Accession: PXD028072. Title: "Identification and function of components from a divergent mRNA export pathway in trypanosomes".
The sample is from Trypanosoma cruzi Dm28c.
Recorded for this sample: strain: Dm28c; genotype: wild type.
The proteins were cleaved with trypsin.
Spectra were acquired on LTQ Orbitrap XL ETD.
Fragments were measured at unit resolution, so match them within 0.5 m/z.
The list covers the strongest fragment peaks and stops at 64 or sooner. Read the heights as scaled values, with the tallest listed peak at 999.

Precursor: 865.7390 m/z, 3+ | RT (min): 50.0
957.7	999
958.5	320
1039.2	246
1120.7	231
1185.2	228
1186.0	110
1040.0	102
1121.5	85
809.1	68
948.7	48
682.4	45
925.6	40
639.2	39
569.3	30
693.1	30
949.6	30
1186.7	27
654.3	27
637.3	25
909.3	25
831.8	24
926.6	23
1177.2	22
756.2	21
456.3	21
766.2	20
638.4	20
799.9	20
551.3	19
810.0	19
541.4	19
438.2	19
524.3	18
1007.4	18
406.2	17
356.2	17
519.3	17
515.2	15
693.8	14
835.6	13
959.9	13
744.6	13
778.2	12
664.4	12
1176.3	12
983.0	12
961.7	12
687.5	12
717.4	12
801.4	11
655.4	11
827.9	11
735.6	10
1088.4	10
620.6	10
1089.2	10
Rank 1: LLEYYPTVENSM[Oxidation]DEHQDIINR
Estimated probability: 0.98
Other possibilities: n/a
Formula: C112H171N29O40S; Calculated monoisotopic mass: 2594.1959 Da; Precursor error: -0.3 ppm; Intensity explained: 57%; Bonds covered: 6 of 20; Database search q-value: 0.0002
Peak labels: 809.1 [y13²⁺], 909.3 [y15²⁺], 957.7 [y16²⁺], 1039.2 [y17²⁺], 693.1 [y17³⁺], 1120.7 [y18²⁺], 1185.2 [y19²⁺], 682.4 [b5], 654.3 [a5]